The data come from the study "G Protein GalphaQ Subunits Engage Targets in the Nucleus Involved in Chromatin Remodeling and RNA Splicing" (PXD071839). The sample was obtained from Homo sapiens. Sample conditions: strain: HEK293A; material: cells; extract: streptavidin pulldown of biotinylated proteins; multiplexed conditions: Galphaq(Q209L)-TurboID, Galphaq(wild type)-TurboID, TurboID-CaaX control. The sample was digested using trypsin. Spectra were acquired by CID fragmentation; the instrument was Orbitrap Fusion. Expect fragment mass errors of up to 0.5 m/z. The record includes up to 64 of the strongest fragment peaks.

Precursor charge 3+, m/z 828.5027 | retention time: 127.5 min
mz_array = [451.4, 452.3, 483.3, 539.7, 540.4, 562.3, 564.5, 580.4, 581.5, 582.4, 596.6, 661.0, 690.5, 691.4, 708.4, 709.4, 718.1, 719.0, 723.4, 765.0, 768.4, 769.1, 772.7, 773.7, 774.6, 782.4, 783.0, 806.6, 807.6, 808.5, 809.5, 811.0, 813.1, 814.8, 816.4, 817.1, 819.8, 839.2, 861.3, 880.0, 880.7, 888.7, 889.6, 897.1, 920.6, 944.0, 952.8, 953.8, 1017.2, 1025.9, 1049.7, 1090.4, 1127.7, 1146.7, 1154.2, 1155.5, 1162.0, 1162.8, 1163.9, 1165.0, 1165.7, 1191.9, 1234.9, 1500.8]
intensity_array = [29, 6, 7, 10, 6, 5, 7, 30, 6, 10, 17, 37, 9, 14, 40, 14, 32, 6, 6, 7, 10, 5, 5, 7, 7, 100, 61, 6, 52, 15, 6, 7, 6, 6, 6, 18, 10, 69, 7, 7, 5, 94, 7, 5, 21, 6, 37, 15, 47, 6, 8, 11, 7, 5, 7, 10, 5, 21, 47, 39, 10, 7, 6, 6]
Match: (+304.21)-K(+304.21)VEILENEIVQEK(+304.21) (firm, 99%)
Modifications: a TMTpro tag on the N-terminus, a TMTpro tag on K1 and a TMTpro tag on K13
Formula: C93[13C]21H194N20[15N]6O33
Error: +1.4 ppm
Backbone bonds with an ion: 9 of 12
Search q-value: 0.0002
Organism: Homo sapiens
Observed mass: 2482.486 Da
Annotation:
451.4,y1
452.3,y1 isotope
483.3,b3++
562.3,y2-H2O
580.4,y2
581.5,y2 isotope
582.4,y7++
596.6,b5++
661.0,b6++
690.5,y3-H2O
691.4,y3-NH3
708.4,y3
709.4,y3 isotope
718.1,b7++
773.7,b8-H2O++
782.4,b8++
807.6,y4
808.5,y4 isotope
839.2,b9++
888.7,b10++
920.6,y5
952.8,b11++
1017.2,b12++
1049.7,y6
1146.7,y7-NH3
1163.9,y7 or a5
1191.9,b5